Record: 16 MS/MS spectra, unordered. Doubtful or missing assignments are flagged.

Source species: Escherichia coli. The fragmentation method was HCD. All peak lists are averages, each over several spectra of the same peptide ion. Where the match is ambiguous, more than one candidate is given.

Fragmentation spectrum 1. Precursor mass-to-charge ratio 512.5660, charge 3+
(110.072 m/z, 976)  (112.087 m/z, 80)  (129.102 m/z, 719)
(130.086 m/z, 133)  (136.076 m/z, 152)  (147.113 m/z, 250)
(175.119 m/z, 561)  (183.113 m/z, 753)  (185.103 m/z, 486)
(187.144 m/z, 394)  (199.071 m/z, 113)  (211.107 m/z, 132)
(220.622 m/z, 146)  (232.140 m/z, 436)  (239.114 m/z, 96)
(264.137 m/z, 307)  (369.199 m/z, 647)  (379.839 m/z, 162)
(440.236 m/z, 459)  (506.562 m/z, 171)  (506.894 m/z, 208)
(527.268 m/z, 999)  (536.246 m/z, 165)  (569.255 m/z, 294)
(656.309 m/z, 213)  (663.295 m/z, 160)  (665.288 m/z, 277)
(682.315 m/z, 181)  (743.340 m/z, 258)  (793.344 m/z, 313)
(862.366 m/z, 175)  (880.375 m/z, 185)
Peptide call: Q[Gln->pyro-Glu]VSTHEQSESAHGR
Match probability: 99%
Formula: C61H94N22O25
Matched peaks: {"527.268": "y(5)", "110.072": "imm. H", "183.113": "a(2)", "369.199": "y(3)", "175.119": "y(1)", "185.103": "y(3)(2+)", "440.236": "y(4)", "232.140": "y(2)", "793.344": "b(7)", "264.137": "y(5)(2+)", "569.255": "y(10)(2+)", "665.288": "b(6)", "743.340": "y(7)", "656.309": "y(6)", "506.894": "precursor-NH3(3+)", "880.375": "b(8)", "862.366": "b(8)-H2O", "506.562": "precursor-H2O(3+)", "536.246": "b(5)", "663.295": "y(12)(2+)", "220.622": "y(4)(2+)", "211.107": "b(2)", "239.114": "int. TH", "112.087": "imm. R-NH3"}

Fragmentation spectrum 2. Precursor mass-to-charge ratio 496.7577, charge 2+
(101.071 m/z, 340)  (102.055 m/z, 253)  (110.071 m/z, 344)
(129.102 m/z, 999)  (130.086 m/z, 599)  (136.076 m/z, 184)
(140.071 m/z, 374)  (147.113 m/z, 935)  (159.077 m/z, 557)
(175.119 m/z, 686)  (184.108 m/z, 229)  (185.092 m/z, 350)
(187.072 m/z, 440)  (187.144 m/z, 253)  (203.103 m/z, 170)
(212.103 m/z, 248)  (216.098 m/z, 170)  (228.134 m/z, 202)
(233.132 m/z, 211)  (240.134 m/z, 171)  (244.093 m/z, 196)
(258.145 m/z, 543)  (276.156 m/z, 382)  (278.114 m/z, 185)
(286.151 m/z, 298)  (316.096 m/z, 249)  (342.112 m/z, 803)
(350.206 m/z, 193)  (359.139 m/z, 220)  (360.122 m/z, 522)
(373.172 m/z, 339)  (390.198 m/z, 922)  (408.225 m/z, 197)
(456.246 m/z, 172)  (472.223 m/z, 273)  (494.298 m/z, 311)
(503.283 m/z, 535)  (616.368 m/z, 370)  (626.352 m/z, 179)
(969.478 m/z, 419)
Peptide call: QTM[Oxidation]LINEK
Match probability: 99%
Formula: C41H73N11O15S
From protein: Probable Fe(2+)-trafficking protein (yggX, P0A8P3)
Matched peaks: {"129.102": "y(1)-H2O", "147.113": "y(1)", "390.198": "y(3)", "130.086": "y(1)-NH3", "258.145": "y(2)-H2O", "503.283": "y(4)", "360.122": "b(3)-NH3", "276.156": "y(2)", "616.368": "y(5)", "101.071": "a(1)", "373.172": "y(3)-NH3", "472.223": "b(4)-H2O", "102.055": "imm. E", "212.103": "b(2)-H2O", "359.139": "b(3)-H2O", "228.134": "int. IN", "244.093": "int. NE", "216.098": "int. NE-CO"}

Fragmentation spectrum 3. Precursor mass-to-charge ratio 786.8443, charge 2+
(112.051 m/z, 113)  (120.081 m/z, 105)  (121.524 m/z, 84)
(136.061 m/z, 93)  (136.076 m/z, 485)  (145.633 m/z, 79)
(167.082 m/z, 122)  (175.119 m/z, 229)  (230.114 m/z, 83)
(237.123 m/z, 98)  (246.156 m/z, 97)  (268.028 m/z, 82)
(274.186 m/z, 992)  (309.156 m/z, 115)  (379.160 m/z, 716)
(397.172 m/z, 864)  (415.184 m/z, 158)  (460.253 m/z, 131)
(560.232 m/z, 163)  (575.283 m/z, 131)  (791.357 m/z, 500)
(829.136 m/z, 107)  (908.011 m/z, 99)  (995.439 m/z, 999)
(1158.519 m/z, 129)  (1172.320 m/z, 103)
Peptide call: Q[Gln->pyro-Glu]TTTYGFSEDADVR
Match probability: 99%
Formula: C67H97N17O27
From protein: UDP-N-acetylmuramate--L-alanine ligase (murC, P17952)
Matched peaks: {"995.439": "y(9)", "274.186": "y(2)", "397.172": "b(4)-H2O", "791.357": "y(7)", "136.076": "imm. Y", "175.119": "y(1)", "560.232": "b(5)-H2O", "415.184": "b(4)", "460.253": "y(4)", "575.283": "y(5)", "1158.519": "y(10)", "120.081": "imm. F"}

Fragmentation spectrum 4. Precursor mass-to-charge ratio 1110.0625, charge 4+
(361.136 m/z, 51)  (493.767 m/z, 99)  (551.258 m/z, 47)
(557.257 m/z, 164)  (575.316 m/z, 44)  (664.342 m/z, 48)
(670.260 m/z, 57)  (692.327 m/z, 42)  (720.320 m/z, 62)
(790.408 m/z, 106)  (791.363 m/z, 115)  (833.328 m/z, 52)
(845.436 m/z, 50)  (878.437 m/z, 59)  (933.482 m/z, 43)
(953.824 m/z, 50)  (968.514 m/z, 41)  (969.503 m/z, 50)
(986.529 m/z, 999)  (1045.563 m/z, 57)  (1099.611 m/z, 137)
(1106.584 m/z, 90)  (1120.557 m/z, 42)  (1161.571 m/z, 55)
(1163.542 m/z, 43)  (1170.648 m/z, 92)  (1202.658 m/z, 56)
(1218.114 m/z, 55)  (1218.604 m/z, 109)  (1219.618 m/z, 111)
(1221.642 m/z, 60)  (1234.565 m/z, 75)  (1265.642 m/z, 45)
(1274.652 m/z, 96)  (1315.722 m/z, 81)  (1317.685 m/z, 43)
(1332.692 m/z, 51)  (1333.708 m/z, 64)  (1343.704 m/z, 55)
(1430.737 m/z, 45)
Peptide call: QVSGDEAYLEAAPLAELHAPAGMILPVTSGDYAIPVTNGSGAVGK
Match probability: 90%
Formula: C196H310N50O65S
From protein: Outer membrane protein assembly factor BamC (bamC, P0A903)
Matched peaks: {"986.529": "y(11)", "557.257": "int. PVTSGD", "1099.611": "y(12)", "1218.604": "b(24)(2+) M+1", "790.408": "y(9)", "493.767": "y(11)(2+)", "1274.652": "b(25)(2+)", "1170.648": "y(13)", "1315.722": "y(14)-H2O", "1234.565": "b(12)", "1333.708": "y(14)", "670.260": "b(7)-NH3", "1218.114": "b(24)(2+)", "1161.571": "b(23)(2+)", "833.328": "b(8)-NH3", "361.136": "int. TSGD", "969.503": "y(11)-NH3", "1265.642": "b(25)-H2O(2+)", "1430.737": "y(15)-H2O", "575.316": "y(7)", "1317.685": "y(40)(3+)", "1163.542": "b(11)", "968.514": "y(11)-H2O"}

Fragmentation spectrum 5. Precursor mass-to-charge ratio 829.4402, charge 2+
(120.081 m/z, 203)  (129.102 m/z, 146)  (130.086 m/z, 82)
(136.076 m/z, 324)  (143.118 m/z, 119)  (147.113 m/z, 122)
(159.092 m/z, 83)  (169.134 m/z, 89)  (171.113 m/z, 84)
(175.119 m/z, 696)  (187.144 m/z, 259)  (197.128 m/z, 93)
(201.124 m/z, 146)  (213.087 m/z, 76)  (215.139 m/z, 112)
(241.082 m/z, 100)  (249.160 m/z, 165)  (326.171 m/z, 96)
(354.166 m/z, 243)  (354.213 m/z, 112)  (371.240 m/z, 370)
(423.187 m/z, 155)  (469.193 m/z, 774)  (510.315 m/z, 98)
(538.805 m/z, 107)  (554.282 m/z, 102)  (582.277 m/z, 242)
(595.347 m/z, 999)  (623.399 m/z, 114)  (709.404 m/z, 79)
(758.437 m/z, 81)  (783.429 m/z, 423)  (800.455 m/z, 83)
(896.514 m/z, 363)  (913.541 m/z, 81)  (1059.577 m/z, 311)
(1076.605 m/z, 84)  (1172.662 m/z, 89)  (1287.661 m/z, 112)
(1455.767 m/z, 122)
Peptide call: Q[Gln->pyro-Glu]ELDLYIC[Carbamidomethyl]LRPVR
Match probability: 99%
Formula: C74H120N20O21S
From protein: Isocitrate dehydrogenase [NADP] (icd, P08200)
Matched peaks: {"595.347": "y(9)(2+)", "469.193": "b(4)", "175.119": "y(1)", "783.429": "y(6)-NH3", "371.240": "y(3)", "896.514": "y(7)-NH3", "136.076": "imm. Y", "1059.577": "y(8)-NH3", "354.166": "b(3)", "582.277": "b(5)", "623.399": "y(5)-NH3", "354.213": "y(3)-NH3", "538.805": "y(8)(2+)", "554.282": "a(5)", "241.082": "b(2)", "510.315": "y(4)-NH3", "326.171": "a(3)", "197.128": "int. PV", "169.134": "int. PV-CO", "1172.662": "y(9)-NH3", "1076.605": "y(8)", "800.455": "y(6)", "913.541": "y(7)", "709.404": "y(11)(2+)", "213.087": "a(2)"}

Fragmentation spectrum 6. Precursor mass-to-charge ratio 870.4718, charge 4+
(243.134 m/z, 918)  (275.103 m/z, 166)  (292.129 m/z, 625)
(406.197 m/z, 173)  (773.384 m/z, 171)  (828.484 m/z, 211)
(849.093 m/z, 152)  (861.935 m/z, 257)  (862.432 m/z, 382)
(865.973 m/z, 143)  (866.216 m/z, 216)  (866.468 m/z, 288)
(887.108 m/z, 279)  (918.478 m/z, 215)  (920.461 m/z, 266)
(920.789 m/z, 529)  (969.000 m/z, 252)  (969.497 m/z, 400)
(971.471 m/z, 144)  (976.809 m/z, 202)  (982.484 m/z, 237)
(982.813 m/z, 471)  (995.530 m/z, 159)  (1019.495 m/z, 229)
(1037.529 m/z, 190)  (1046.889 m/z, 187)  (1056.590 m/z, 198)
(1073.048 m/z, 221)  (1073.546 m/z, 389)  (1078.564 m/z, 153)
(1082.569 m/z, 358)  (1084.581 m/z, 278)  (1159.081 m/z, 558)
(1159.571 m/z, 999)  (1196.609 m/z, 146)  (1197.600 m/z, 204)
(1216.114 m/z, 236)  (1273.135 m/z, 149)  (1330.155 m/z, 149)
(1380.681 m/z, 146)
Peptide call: QVIGVDINQHAVDTINRGEIHIVEPDLASVVK
Match probability: 60%
Matched peaks: {"866.468": "precursor-NH3(4+) M+1", "1084.581": "y(30)(3+)", "866.216": "precursor-NH3(4+)", "828.484": "y(8)", "1056.590": "y(10)", "1046.889": "y(29)(3+)", "1078.564": "b(30)(3+)", "865.973": "precursor-H2O(4+)"}

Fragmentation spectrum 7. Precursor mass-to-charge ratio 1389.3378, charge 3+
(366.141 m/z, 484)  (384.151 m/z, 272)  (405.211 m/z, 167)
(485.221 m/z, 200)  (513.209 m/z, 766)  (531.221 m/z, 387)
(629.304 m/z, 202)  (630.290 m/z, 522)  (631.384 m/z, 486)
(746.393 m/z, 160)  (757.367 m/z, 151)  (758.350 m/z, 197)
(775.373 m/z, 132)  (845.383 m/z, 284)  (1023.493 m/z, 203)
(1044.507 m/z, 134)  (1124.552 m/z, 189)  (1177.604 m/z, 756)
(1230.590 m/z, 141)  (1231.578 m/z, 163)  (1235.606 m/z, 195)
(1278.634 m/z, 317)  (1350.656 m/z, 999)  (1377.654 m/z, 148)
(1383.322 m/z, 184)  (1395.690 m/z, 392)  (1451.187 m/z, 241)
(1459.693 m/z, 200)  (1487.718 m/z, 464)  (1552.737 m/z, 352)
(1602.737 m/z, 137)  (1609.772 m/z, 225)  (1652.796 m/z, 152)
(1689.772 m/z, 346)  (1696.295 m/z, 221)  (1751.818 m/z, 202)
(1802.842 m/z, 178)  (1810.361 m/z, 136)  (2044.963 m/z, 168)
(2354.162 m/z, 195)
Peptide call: QGGGTFVQSSLWQSFSDPLVELLSDHPESQYDLLETR
Match probability: 90%
Formula: C185H277N47O63
From protein: Pyruvate dehydrogenase complex repressor (pdhR, P0ACL9)
Matched peaks: {"1350.656": "y(11)", "1177.604": "y(20)(2+)", "630.290": "b(7)-NH3", "631.384": "y(5)", "1487.718": "y(12)", "1395.690": "y(24)(2+)", "531.221": "b(6)-NH3", "1552.737": "y(26)(2+)", "1689.772": "y(14)", "1278.634": "y(22)(2+)", "845.383": "y(14)(2+)", "384.151": "b(5)-NH3", "1451.187": "y(25)-NH3(2+)", "1696.295": "y(29)(2+)", "629.304": "b(7)-H2O", "1751.818": "y(30)-NH3(2+)", "1459.693": "y(25)(2+)", "758.350": "b(8)-NH3", "1235.606": "y(10)-H2O", "2354.162": "y(20)", "1124.552": "y(9)", "1383.322": "precursor-H2O(3+)", "1802.842": "y(15)", "2044.963": "y(17)", "405.211": "y(3)", "1231.578": "b(12)-NH3", "746.393": "y(6)", "1652.796": "y(28)(2+)", "757.367": "b(8)-H2O", "1230.590": "b(12)-H2O", "1602.737": "y(13)", "1044.507": "b(11)-H2O", "775.373": "b(8)"}

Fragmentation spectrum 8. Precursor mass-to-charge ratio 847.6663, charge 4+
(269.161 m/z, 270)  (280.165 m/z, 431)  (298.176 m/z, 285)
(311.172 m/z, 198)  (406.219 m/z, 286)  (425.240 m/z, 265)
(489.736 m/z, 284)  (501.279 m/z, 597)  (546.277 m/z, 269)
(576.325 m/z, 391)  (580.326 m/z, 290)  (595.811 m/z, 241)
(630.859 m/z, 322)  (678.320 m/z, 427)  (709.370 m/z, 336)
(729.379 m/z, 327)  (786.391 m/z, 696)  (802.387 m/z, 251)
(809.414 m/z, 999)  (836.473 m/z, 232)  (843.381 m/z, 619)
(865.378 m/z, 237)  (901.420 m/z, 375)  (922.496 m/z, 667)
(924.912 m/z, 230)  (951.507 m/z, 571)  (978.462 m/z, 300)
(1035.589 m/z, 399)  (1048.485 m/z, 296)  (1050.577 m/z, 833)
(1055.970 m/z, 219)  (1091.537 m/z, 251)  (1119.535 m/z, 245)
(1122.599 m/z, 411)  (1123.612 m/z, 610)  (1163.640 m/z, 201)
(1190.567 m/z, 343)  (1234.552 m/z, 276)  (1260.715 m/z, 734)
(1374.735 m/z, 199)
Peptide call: QTVIEGGNHAFTGFEDYFNPIVDFLGLHHL
Match probability: 90%
Formula: C158H223N39O45
From protein: Esterase YqiA (yqiA, P0A8Z7)
Matched peaks: {"1050.577": "y(9)", "1260.715": "y(11)", "951.507": "y(8)", "576.325": "y(5)", "630.859": "y(11)(2+)", "406.219": "y(3)", "269.161": "y(2)", "425.240": "b(4)-NH3", "836.473": "y(7)", "924.912": "b(17)-H2O(2+)", "1055.970": "b(19)-NH3(2+)", "1163.640": "y(10)", "1374.735": "y(12)", "311.172": "b(3)-H2O"}

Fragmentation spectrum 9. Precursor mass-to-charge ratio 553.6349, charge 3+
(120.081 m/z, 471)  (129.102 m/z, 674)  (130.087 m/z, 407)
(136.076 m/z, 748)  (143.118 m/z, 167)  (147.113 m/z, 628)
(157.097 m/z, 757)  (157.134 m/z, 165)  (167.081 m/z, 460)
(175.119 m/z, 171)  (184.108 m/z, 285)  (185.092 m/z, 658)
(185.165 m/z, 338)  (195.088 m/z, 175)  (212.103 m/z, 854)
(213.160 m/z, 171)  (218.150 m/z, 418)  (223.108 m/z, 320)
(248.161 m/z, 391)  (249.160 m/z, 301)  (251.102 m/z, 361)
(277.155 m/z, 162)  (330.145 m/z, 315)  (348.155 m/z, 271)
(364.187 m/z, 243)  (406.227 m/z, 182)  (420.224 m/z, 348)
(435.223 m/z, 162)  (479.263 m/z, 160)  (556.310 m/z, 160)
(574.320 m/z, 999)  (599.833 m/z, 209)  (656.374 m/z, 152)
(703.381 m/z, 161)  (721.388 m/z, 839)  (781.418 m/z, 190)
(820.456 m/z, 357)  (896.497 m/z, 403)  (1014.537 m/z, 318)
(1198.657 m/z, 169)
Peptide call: PSYIALGHVFPTQTK
Match probability: 99%
Formula: C78H119N19O21
From protein: Thiamine-phosphate synthase (thiE, P30137)
Matched peaks: {"574.320": "y(5)", "721.388": "y(6)", "157.097": "a(2)", "136.076": "imm. Y", "129.102": "y(1)-H2O", "185.092": "b(2)", "147.113": "y(1)", "120.081": "imm. F", "167.081": "b(2)-H2O", "130.087": "y(1)-NH3", "248.161": "y(2)", "251.102": "int. SY", "820.456": "y(7)", "420.224": "b(8)(2+)", "223.108": "int. SY-CO", "1014.537": "y(9)", "330.145": "b(3)-H2O", "249.160": "int. YI-CO", "348.155": "b(3)", "364.187": "int. SYI", "599.833": "y(11)(2+)", "781.418": "y(14)(2+)", "195.088": "int. GH", "1198.657": "y(11)", "277.155": "int. YI", "435.223": "int. SYIA", "703.381": "y(6)-H2O", "479.263": "y(8)(2+)", "556.310": "y(5)-H2O", "656.374": "y(12)(2+)"}

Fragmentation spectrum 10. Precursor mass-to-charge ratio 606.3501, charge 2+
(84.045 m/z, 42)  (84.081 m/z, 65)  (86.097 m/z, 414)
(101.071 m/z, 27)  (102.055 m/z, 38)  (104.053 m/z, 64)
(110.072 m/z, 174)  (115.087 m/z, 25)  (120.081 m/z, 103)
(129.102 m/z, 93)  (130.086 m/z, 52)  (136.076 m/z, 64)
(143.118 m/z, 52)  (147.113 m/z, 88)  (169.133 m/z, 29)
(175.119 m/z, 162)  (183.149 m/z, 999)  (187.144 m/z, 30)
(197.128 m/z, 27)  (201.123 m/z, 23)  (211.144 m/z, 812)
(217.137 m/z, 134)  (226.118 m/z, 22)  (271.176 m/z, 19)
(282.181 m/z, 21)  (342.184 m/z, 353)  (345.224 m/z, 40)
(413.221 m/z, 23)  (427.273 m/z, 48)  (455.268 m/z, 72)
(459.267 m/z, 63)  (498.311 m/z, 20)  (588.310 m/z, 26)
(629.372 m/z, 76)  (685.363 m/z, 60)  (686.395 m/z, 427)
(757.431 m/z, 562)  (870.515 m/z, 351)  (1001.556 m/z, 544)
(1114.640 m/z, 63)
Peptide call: PIMLAGGIGNIR
Match probability: 99%
Formula: C53H94N16O14S
From protein: Phosphoribosylformylglycinamidine synthase (purL, P15254)
Matched peaks: {"183.149": "a(2)", "211.144": "b(2)", "757.431": "y(8)", "1001.556": "y(10)", "686.395": "y(7)", "86.097": "imm. L/I", "342.184": "b(3)", "870.515": "y(9)", "175.119": "y(1)", "629.372": "y(6)", "455.268": "b(4)", "104.053": "imm. M", "1114.640": "y(11)", "459.267": "y(4)", "427.273": "a(4)", "271.176": "y(2)-NH3"}

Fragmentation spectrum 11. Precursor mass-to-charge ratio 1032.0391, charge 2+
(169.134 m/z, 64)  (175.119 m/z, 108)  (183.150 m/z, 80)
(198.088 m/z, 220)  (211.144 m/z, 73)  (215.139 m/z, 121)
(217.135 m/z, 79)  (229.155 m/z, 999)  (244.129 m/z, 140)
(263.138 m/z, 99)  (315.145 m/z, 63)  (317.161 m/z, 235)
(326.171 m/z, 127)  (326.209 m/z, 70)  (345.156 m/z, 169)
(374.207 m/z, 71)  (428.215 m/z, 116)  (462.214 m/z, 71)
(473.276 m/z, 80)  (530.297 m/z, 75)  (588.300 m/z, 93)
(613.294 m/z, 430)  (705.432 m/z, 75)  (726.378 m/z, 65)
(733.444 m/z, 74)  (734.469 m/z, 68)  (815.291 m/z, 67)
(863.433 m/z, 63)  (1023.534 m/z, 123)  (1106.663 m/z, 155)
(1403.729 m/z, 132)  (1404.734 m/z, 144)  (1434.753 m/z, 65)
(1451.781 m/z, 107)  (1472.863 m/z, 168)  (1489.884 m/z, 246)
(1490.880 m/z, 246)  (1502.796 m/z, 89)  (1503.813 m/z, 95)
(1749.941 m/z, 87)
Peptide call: QWFVVGELLQHLPPEDR
Match probability: 99%
Formula: C96H143N25O26
From protein: Ribosomal RNA large subunit methyltransferase M (rlmM, P0ADR6)
Matched peaks: {"613.294": "y(5)", "1404.734": "y(12) M+1", "1403.729": "y(12)", "1023.534": "precursor-NH3(2+)", "175.119": "y(1)", "1503.813": "y(13) M+1", "1502.796": "y(13)", "462.214": "b(3)", "726.378": "y(6)", "863.433": "y(7)", "315.145": "b(2)"}

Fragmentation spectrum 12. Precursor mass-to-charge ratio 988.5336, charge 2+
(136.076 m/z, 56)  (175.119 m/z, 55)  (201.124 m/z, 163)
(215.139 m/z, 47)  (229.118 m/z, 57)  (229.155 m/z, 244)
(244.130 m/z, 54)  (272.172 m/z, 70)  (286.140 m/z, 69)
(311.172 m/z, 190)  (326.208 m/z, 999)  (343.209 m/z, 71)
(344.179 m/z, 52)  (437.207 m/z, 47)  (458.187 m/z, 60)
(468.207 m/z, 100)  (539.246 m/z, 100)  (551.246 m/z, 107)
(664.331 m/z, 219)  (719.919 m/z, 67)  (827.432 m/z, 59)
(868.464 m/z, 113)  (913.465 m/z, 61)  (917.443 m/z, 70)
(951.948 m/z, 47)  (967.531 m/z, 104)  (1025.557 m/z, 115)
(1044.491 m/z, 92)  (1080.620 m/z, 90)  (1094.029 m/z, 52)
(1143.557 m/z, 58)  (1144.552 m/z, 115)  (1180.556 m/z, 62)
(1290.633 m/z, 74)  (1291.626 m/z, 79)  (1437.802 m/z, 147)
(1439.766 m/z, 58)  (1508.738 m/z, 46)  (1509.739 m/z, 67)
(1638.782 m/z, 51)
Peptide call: Q[Gln->pyro-Glu]AIGDAPFLLVTSASHLPR
Match probability: 90%
Formula: C90H142N24O26
From protein: Envelope biogenesis factor ElyC (elyC, P0AB01)
Matched peaks: {"868.464": "y(8)", "967.531": "y(9)", "539.246": "b(6)", "468.207": "b(5)", "1080.620": "y(10)", "272.172": "y(2)", "175.119": "y(1)"}

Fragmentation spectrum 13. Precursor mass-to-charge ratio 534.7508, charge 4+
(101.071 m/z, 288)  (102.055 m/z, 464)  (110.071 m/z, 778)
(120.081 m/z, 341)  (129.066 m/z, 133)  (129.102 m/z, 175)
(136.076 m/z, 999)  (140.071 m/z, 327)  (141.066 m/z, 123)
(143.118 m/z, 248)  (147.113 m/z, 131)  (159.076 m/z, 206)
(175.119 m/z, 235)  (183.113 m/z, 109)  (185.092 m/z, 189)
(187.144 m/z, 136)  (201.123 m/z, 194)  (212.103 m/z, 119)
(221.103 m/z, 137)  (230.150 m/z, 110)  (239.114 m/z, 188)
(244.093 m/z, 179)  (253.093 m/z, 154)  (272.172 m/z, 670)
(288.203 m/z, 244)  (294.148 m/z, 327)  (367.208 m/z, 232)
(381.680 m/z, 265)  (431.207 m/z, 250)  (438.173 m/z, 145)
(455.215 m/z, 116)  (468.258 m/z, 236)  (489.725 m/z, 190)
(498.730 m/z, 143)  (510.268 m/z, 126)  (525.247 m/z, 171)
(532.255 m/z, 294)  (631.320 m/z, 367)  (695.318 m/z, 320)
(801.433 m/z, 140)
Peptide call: QTLGQHDFSAGEGLYTHM[Oxidation]K
Match probability: 90%
Formula: C92H138N26O31S
From protein: Aspartate--ammonia ligase (asnA, P00963)
Matched peaks: {"136.076": "imm. Y", "110.071": "imm. H", "102.055": "imm. E", "631.320": "y(5)-CH4SO", "120.081": "imm. F", "294.148": "y(2)", "695.318": "y(5)", "532.255": "y(4)", "101.071": "a(1)", "381.680": "b(7)-H2O(2+)", "431.207": "y(3)", "468.258": "y(4)-CH4SO", "367.208": "y(3)-CH4SO", "159.076": "int. SA", "239.114": "int. TH", "244.093": "int. GEG", "129.102": "y(1)-H2O", "253.093": "int. HD", "438.173": "int. GQHD", "498.730": "b(9)-H2O(2+)", "801.433": "y(7)-CH4SO", "221.103": "int. TH-H2O", "129.066": "int. AG", "147.113": "y(1)", "510.268": "b(5)-H2O", "141.066": "int. SA-H2O", "212.103": "b(2)-H2O", "455.215": "b(8)-H2O(2+)", "230.150": "y(2)-CH4SO"}

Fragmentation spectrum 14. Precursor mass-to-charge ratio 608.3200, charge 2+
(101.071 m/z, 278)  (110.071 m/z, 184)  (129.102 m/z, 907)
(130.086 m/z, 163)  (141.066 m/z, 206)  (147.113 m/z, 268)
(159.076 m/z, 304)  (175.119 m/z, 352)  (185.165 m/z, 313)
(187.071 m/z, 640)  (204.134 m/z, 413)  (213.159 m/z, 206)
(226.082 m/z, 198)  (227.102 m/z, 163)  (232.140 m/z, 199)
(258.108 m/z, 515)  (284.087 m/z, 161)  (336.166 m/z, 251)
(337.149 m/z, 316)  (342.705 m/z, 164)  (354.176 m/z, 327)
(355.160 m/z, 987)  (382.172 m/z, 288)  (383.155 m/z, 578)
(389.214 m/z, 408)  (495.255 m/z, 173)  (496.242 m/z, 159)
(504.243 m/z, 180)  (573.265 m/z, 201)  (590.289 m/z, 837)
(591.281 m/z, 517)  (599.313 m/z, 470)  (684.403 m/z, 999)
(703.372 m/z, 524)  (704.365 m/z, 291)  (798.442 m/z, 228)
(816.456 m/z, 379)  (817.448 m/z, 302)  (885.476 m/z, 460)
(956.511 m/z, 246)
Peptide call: QN[Deamidated]GVLISNGQGK
Match probability: 99%
Formula: C50H86N16O19
From protein: Large ribosomal subunit assembly factor BipA (bipA, P0DTT0)
Matched peaks: {"129.102": "y(1)-H2O", "590.289": "y(6)", "383.155": "b(4)-NH3", "703.372": "y(7)", "599.313": "precursor-H2O(2+)", "204.134": "y(2)", "389.214": "y(4)", "816.456": "y(8)", "817.448": "y(8) M+1", "704.365": "y(7) M+1", "382.172": "b(4)-H2O", "101.071": "a(1)", "147.113": "y(1)", "798.442": "y(8)-H2O", "573.265": "y(6)-NH3", "226.082": "b(2)-H2O", "495.255": "b(5)-H2O", "130.086": "y(1)-NH3", "284.087": "b(3)-NH3", "496.242": "b(5)-NH3"}

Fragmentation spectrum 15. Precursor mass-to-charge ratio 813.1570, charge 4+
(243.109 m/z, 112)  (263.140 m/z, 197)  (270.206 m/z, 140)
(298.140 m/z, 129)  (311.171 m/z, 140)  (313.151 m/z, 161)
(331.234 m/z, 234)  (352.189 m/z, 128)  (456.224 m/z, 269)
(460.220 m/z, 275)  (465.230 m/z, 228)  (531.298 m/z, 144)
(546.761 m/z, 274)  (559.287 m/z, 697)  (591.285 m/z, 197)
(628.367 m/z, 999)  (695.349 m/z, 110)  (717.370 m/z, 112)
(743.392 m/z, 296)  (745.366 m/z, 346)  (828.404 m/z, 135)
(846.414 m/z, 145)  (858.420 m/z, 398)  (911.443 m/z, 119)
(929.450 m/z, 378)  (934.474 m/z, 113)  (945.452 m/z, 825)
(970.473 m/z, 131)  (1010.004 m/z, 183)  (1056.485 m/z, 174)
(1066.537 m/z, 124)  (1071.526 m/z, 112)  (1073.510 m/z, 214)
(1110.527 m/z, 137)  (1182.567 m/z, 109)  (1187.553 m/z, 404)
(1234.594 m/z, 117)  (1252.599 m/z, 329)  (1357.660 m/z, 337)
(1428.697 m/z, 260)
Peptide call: PSGAFVWTTYAALQSLQAGLNQSDDPAEIAK
Match probability: 99%
Formula: C145H221N37O48
From protein: Leu/Ile/Val-binding protein (livJ, P0AD96)
Matched peaks: {"628.367": "y(6)", "945.452": "y(9)", "559.287": "b(6)", "1187.553": "y(11)", "858.420": "y(8)", "929.450": "b(9)-H2O", "745.366": "b(7)", "1357.660": "y(13)", "1252.599": "b(12)", "743.392": "y(7)", "460.220": "b(5)", "1428.697": "y(14)", "331.234": "y(3)", "1073.510": "y(10)", "1056.485": "y(10)-NH3", "313.151": "b(4)", "846.414": "b(8)", "531.298": "a(6)", "1110.527": "b(10)", "828.404": "b(8)-H2O", "298.140": "int. PAE", "1234.594": "b(12)-H2O", "717.370": "a(7)", "243.109": "int. NQ"}

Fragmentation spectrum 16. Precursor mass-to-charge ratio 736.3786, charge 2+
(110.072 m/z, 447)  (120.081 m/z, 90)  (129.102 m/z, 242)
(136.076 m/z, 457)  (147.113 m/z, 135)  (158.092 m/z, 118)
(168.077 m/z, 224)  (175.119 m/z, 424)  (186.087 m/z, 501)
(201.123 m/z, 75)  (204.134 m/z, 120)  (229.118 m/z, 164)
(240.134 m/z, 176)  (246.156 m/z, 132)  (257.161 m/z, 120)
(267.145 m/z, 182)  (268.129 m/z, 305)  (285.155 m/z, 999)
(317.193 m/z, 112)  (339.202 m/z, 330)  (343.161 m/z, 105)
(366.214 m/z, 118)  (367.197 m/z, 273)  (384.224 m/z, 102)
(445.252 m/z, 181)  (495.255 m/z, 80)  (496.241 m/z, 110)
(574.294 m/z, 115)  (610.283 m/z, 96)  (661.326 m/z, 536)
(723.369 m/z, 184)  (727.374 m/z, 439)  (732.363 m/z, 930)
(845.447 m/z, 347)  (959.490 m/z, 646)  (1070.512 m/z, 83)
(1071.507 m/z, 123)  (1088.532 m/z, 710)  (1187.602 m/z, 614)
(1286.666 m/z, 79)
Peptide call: QGVVENLASEQAAR
Match probability: 99%
Formula: C60H102N20O23
From protein: ATP synthase gamma chain (atpG, P0ABA6)
Matched peaks: {"285.155": "b(3)", "732.363": "y(7)", "1088.532": "y(10)", "959.490": "y(9)", "1187.602": "y(11)", "661.326": "y(6)", "186.087": "b(2)", "727.374": "precursor-H2O(2+)", "175.119": "y(1)", "845.447": "y(8)", "268.129": "b(3)-NH3", "367.197": "b(4)-NH3", "168.077": "b(2)-H2O", "723.369": "b(7)-NH3", "267.145": "b(3)-H2O", "445.252": "y(4)", "229.118": "int. VE", "246.156": "y(2)", "1071.507": "y(10)-NH3", "257.161": "a(3)", "366.214": "b(4)-H2O", "158.092": "a(2)", "574.294": "y(5)", "317.193": "y(3)", "496.241": "b(5)-NH3", "343.161": "int. VEN", "384.224": "b(4)", "610.283": "b(6)-NH3", "1070.512": "y(10)-H2O", "495.255": "b(5)-H2O", "1286.666": "y(12)", "201.123": "int. VE-CO"}